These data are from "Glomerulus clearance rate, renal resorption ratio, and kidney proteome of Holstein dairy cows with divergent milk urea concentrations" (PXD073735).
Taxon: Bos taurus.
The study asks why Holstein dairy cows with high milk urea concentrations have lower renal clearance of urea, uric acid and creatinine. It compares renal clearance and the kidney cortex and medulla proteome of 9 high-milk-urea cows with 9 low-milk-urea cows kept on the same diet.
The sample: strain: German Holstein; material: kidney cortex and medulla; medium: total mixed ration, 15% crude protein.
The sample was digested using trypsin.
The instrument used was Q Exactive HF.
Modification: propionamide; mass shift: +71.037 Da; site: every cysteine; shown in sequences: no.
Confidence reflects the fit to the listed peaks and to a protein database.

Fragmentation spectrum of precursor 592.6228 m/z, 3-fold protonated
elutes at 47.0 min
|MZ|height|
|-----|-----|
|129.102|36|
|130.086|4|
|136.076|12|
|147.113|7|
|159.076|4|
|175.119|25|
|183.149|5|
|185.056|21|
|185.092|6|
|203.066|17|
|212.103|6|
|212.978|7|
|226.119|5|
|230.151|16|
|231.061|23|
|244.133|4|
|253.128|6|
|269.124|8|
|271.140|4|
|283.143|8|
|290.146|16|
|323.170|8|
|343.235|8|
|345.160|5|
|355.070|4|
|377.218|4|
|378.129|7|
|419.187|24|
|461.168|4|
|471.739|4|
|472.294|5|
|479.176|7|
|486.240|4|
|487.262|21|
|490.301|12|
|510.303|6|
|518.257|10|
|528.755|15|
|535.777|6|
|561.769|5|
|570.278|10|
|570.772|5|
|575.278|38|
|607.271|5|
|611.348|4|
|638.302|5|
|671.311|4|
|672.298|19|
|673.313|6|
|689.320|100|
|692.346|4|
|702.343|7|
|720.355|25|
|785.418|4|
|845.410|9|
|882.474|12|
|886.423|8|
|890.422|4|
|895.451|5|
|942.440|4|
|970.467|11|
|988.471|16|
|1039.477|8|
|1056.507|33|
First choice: DDFTKIPNGVNGVEDR
Probability: 99%
Runners-up: -
Calculated monoisotopic mass: 1774.8486 Da | Intensity explained: 65%
Peak assignments:
* 175.12 = y(1)
* 290.15 = y(2)
* 419.19 = y(3)
* 518.26 = y(4)
* 575.28 = y(5)
* 689.32 = y(6)
* 345.16 = y(6) 2+
* 845.41 = y(8)
* 1056.51 = y(10)
* 528.76 = y(10) 2+
* 231.06 = b(2)
* 378.13 = b(3)
* 479.18 = b(4)
* 607.27 = b(5)
* 720.36 = b(6)
* 988.47 = b(9)
* 671.31 = y(6)-H2O
* 672.30 = y(6)-NH3
* 1039.48 = y(10)-NH3
* 461.17 = b(4)-H2O
* 702.34 = b(6)-H2O
* 970.47 = b(9)-H2O
* 203.07 = a(2)
* 212.10 = int(PN)
* 230.15 = int(TK)
* 269.12 = int(PNG)
* 271.14 = int(NGV)
* 343.24 = int(TKI)
* 377.22 = int(FTK)
* 490.30 = int(FTKI)